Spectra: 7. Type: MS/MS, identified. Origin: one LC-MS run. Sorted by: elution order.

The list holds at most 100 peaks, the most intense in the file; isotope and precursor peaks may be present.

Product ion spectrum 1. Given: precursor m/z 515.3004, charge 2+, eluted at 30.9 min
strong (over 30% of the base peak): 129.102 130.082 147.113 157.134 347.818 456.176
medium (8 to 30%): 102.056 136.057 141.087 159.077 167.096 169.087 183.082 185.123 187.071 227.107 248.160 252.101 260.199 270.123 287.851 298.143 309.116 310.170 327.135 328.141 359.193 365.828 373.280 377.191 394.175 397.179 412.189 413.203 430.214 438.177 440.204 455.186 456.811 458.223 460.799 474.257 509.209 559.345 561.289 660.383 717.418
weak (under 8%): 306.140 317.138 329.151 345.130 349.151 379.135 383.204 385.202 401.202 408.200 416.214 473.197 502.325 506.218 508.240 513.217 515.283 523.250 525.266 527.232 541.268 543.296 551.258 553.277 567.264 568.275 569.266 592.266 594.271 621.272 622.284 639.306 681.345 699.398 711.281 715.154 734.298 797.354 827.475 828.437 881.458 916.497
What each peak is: imm(E) 102.056 | y1-H2O+ 129.102 | y1+ 147.113 | a2+ 157.134 | y2+ 260.199 | y3+ 373.280 | y4+ 502.325 | y5+ 559.345 | b7-H2O+ 639.306 | y6+ 660.383 | y7-H2O+ 699.398 | y7+ 717.418 | y8-H2O+ 827.475 | y8-NH3+ 828.437 | y9+ 916.497
Matches:
- LAQGTGEILK | 99%

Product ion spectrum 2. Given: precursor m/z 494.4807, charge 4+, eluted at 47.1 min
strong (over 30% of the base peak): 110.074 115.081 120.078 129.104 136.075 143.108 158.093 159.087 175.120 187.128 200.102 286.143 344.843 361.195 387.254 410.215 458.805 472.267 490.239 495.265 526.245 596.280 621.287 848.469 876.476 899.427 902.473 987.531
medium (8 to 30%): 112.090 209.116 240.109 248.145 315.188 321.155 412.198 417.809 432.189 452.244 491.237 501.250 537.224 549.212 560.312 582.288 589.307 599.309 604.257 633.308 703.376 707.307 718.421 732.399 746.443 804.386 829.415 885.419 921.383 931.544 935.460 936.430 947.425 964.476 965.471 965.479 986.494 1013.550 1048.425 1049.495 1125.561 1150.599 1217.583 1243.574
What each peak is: imm(F) 120.078 | imm(Y) 136.075 | y1-NH3+ 158.093 | y1+ 175.120 | b6++ 315.188 | y2+ 361.195 | y3+ 490.239 | y4-NH3+ 604.257 | y4+ 621.287 | b9+ 964.476 | b9+ iso1 965.479
Matches:
- AATKEKYGDDQFMEWR | 90%

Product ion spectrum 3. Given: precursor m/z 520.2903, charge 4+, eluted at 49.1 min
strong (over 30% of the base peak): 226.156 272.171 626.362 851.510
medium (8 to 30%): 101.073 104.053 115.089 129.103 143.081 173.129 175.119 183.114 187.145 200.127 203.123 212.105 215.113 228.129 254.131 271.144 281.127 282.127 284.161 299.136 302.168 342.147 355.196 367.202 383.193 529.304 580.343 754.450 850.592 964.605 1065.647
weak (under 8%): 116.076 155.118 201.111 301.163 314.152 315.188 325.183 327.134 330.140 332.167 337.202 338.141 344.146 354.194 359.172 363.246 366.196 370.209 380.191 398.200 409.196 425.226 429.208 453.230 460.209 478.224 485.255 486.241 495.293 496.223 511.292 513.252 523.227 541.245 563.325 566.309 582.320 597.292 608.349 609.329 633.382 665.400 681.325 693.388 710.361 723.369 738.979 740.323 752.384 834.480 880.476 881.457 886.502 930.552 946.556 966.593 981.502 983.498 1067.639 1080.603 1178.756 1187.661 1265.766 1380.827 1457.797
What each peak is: imm(M) 104.053 | a2+ 115.089 | b2+ 143.081 | y1+ 175.119 | y3++ 201.111 | PN internal 212.105 | PK internal 226.156 | b3+ 271.144 | y2+ 272.171 | PNS-H2O internal 281.127 | PNS internal 299.136 | PKE internal 355.196 | QVM internal 359.172 | b4+ 370.209 | y4-H2O+ 511.292 | y4+ 529.304 | PKPKE internal 580.343 | y5-H2O+ 608.349 | y5-NH3+ 609.329 | y5+ 626.362 | y11++ 633.382 | parent+++ 693.388 | y6+ 754.450 | y7-NH3+ 834.480 | y7+ 851.510 | y8+ 964.605 | y9+ 1065.647 | y11+ 1265.766
Matches:
- AAQVMTPNSLTLPKPKEPR | 99%

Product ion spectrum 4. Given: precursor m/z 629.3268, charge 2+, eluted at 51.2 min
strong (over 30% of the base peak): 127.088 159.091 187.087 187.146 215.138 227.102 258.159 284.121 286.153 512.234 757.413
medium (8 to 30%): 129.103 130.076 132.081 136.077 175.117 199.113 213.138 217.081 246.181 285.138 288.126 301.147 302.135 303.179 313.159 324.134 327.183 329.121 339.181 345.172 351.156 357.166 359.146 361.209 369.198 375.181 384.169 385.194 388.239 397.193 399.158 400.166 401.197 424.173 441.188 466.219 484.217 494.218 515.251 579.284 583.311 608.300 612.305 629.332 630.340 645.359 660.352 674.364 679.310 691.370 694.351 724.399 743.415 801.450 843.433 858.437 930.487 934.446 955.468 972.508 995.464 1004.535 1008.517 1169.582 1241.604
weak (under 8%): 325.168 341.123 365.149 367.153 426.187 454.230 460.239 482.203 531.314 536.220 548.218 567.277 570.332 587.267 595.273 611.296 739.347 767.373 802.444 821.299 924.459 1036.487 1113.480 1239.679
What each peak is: y1-H2O+ 129.103 | imm(W) 159.091 | y2+ 246.181 | a2+ 258.159 | b2+ 286.153 | y3+ 361.209 | b4-NH3+ 484.217 | y5+ 531.314 | y6+ 660.352 | y7+ 757.413 | y9-NH3+ 955.468 | y9+ 972.508 | b9-NH3+ 995.464
Matches:
- VWNTPEGIDVK | 99%

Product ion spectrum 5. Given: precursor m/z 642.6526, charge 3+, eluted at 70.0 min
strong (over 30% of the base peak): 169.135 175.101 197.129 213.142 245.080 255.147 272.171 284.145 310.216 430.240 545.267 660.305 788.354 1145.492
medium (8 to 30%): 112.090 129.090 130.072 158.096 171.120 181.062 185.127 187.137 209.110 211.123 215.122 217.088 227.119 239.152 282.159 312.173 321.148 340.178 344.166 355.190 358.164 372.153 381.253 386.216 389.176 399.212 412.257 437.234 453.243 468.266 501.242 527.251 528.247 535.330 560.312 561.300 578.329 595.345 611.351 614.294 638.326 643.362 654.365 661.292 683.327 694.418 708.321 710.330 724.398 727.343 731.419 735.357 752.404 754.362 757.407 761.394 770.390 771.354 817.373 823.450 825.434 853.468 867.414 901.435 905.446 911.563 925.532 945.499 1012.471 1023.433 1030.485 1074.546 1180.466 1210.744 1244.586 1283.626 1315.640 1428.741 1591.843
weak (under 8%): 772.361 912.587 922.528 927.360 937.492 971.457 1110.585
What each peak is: y2-NH3+ 255.147 | y2+ 272.171 | DEI internal 358.164 | y4+ 430.240 | y5-H2O+ 527.251 | y5-NH3+ 528.247 | y5+ 545.267 | PVLAVD internal 595.345 | b6+ 611.351 | y6+ 660.305 | y7+ 788.354 | y8+ 901.435 | y9-H2O+ 1012.471 | y9+ 1030.485 | y10+ 1145.492 | y11+ 1244.586
Matches:
- DSVPVLAVDEIQDDGTPR | 99%

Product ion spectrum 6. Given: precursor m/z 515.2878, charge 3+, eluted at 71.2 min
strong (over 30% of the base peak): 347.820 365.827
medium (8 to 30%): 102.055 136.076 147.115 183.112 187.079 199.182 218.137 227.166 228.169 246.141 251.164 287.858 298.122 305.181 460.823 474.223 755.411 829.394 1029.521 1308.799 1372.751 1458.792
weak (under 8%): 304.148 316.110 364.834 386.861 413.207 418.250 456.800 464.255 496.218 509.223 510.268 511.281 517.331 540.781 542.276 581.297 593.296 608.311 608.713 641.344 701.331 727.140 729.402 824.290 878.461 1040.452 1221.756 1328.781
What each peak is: imm(E) 102.055 | y1+ 147.115 | a2+ 199.182 | y3+ 305.181 | y5+ 517.331 | b5+ 542.276 | b6+ 641.344
Matches:
- LLEGEVLDGTVLSAK | 90%

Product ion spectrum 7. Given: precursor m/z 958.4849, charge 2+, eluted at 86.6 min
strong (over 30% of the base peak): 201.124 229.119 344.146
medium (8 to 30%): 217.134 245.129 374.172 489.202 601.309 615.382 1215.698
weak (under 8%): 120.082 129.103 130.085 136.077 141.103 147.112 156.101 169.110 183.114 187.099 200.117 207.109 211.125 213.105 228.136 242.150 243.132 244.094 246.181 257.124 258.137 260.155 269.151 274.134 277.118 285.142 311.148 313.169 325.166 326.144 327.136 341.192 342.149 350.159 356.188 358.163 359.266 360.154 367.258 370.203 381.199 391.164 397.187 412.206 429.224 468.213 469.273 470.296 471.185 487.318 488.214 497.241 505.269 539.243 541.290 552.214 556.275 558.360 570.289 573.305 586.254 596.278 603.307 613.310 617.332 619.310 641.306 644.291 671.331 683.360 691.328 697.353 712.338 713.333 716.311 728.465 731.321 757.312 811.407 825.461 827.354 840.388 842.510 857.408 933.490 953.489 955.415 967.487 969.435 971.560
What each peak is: imm(F) 120.082 | y1-H2O+ 129.103 | y1-NH3+ 130.085 | y1+ 147.112 | a2+ 201.124 | PF-CO internal 217.134 | NL internal 228.136 | b2+ 229.119 | QL internal 242.150 | LE internal 243.132 | EN internal 244.094 | PF internal 245.129 | y2+ 246.181 | GAQ internal 257.124 | FE internal 277.118 | b3+ 344.146 | DLE internal 358.163 | y3+ 359.266 | DPF internal 360.154 | PFE internal 374.172 | FEN internal 391.164 | y4-NH3+ 470.296 | y4+ 487.318 | PFEN internal 488.214 | EDPF internal 489.202 | y5+ 558.360 | y6+ 615.382 | y7+ 728.465 | y8+ 842.510 | y9+ 971.560
Matches:
- DIDLEDPFENLGAQLVK | 99%

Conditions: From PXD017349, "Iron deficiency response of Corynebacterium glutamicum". The material is from Corynebacterium glutamicum ATCC 13032. The study examines how the soil bacterium Corynebacterium glutamicum adjusts its proteome to iron limitation during growth in glucose minimal medium. Wild-type cells were grown with regular (36 µM) or low (1 µM) iron in biological triplicates, with technical replicates, and harvested in late exponential phase. They were analysed by shotgun nanoLC-MS/MS and SWATH-MS quantification. Proteins were proteolysed with trypsin. Analysis was carried out on TripleTOF 6600.